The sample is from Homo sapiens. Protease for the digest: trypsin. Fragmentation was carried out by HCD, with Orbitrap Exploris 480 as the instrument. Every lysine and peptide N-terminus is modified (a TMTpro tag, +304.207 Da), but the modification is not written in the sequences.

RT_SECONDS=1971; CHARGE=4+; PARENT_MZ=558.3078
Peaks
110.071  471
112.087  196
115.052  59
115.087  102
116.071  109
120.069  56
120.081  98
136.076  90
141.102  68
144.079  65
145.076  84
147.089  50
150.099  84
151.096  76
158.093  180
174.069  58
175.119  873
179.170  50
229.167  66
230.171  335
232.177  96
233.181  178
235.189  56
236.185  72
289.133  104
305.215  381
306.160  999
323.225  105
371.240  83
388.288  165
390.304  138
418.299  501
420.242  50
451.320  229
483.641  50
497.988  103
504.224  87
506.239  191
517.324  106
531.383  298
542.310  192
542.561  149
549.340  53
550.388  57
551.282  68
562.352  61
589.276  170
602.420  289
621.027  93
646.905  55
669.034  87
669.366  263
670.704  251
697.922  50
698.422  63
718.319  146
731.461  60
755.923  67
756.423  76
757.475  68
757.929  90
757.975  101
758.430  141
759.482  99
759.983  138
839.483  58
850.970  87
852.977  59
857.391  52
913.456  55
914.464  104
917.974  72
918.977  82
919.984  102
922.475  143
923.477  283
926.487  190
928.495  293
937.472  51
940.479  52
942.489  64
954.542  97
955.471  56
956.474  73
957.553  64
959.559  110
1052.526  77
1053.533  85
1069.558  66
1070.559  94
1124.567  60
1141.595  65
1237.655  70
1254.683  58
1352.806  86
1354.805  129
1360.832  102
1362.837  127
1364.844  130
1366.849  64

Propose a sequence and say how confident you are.
LLAEKEREM[Oxidation]AEMR
ID confidence: firm

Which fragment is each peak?
112.087 [immonium R-NH3] | 158.093 [y(1)-NH3] | 175.119 [y(1)] | 289.133 [y(2)-NH3] | 305.215 [tag ion] | 306.160 [y(2)] | 390.304 [a(1)] | 418.299 [b(1)] | 483.641 [b(7)+++] | 504.224 [internal REM[Oxidation]A] | 506.239 [y(4)] | 531.383 [b(2)] | 542.310 [prec-CH4SO++++] | 542.561 [prec-CH4SO++++ isotope] | 589.276 [y(5)-CH4SO] | 602.420 [b(3)] | 646.905 [b(6)++] | 718.319 [y(6)-CH4SO] | 731.461 [b(4)]

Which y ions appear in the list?
y1, y2 and y4.